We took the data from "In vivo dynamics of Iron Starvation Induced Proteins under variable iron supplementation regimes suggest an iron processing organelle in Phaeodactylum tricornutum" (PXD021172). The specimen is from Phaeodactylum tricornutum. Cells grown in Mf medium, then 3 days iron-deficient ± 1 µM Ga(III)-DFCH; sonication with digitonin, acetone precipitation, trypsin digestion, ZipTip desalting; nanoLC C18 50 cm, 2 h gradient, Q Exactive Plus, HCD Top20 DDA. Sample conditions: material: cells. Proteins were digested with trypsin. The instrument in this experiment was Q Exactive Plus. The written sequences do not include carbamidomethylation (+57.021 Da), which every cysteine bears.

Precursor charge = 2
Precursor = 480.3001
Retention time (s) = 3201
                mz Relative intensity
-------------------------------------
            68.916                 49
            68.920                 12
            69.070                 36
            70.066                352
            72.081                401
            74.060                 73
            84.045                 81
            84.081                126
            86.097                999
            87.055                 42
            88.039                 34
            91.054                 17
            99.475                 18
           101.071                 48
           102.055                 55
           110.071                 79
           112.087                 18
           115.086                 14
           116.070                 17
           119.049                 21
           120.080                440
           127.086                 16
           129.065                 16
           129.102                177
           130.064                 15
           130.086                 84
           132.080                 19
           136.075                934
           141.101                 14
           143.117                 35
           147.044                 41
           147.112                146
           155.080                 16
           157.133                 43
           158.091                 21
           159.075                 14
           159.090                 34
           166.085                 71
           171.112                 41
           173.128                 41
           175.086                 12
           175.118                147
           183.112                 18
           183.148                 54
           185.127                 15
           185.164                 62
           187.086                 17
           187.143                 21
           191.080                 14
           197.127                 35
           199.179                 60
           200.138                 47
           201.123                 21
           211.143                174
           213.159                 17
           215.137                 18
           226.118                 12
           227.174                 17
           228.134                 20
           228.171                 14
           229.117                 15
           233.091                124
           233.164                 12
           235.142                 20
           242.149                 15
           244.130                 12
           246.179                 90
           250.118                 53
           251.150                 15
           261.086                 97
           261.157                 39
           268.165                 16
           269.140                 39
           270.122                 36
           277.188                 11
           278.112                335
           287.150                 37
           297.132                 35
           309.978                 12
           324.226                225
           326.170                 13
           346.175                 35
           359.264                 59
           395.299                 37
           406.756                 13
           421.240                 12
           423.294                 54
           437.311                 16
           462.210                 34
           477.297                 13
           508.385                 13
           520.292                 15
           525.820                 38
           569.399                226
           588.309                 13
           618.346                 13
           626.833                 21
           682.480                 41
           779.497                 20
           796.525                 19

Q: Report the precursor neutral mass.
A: (m/z − 1.00728) × 2 = 958.586 Da.

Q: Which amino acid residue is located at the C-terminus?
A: K, that is, lysine.

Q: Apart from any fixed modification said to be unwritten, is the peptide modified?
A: No, none.

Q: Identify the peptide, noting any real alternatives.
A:
- YNIPLLVK (confidence 99%)

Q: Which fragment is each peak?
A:
70.066: P immonium
72.081: V immonium
84.081: K-NH3 immonium
86.097: L/I immonium
87.055: N immonium
129.102: y1-H2O
130.086: y1-NH3
136.075: Y immonium
147.112: y1
183.148: internal IP-CO
185.164: internal LV-CO
199.179: internal LL-CO
200.138: internal NI-CO
211.143: internal IP
213.159: internal LV
227.174: internal LL
228.134: internal NI
228.171: y2-H2O
246.179: y2
250.118: a2
261.086: b2-NH3
278.112: b2
324.226: internal IPL
359.264: y3
423.294: internal PLLV
437.311: internal IPLL
569.399: y5
682.480: y6
779.497: y7-NH3
796.525: y7

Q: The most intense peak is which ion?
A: m/z 86.097, ion L/I immonium, the immonium ion of leucine or isoleucine.

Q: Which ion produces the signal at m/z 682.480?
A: The m/z 682.480 peak is y6, meaning the last 6 residues (IPLLVK), charge 1+.

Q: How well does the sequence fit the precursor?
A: Calculation gives m/z 480.2999, hence an error of +0.5 ppm.

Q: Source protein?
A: AB hydrolase-1 domain-containing protein (PTTT1_LOCUS23117, A0A8J9X400), residues 19 to 26.